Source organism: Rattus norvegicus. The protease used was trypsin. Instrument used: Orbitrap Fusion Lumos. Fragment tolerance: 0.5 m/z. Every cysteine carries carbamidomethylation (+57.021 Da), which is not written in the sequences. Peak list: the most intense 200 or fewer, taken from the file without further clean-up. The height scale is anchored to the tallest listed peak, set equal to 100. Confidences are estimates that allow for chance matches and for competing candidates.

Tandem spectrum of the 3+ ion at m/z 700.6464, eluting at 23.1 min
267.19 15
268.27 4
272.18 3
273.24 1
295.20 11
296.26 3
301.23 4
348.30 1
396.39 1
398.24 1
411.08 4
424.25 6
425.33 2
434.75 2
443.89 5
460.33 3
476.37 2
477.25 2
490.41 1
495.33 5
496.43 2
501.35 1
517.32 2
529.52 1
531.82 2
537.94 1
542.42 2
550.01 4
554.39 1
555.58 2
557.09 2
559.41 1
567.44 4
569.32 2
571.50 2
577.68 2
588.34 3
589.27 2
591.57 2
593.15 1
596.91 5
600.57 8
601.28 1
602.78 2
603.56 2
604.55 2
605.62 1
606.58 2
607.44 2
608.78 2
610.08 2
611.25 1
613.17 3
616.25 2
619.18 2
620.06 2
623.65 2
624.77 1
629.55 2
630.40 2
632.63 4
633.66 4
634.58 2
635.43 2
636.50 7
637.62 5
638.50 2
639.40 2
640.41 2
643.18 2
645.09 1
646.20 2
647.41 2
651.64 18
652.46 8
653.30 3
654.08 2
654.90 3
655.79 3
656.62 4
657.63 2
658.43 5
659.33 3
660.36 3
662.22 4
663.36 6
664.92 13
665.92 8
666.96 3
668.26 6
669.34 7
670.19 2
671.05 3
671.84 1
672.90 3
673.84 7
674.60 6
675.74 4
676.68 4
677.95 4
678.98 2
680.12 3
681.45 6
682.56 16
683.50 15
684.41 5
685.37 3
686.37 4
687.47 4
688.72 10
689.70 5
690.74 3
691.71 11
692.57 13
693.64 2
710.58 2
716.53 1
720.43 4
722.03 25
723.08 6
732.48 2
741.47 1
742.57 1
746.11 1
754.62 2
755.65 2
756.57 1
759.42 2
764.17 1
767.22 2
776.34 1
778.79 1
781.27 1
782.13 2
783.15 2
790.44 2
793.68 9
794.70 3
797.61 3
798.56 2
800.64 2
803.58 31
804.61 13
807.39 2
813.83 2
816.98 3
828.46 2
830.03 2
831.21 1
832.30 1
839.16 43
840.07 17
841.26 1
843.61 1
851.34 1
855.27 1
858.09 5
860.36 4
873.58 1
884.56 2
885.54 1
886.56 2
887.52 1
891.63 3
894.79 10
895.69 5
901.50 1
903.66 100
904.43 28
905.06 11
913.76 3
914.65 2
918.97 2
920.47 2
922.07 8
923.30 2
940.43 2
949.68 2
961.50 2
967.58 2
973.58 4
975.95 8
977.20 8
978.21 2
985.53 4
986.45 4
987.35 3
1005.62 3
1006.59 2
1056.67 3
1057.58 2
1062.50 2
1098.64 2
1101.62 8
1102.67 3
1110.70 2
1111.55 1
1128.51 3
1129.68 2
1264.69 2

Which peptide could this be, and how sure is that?
FFEAYNETPDGTQCHRK, probability 99%

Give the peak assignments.
664.92: y11++ | 722.03: y12++ | 803.58: y13++ | 839.16: y14++ | 903.66: y15++ | 651.64: y16+++ | 295.20: b2 | 424.25: b3 | 495.33: b4 | 658.43: b5 | 267.19: a2 | 894.79: y15-H2O++ or y15-NH3++ | 425.33: b3 iso1 | 496.43: b4 iso1

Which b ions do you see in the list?
b2, b3, b4 and b5.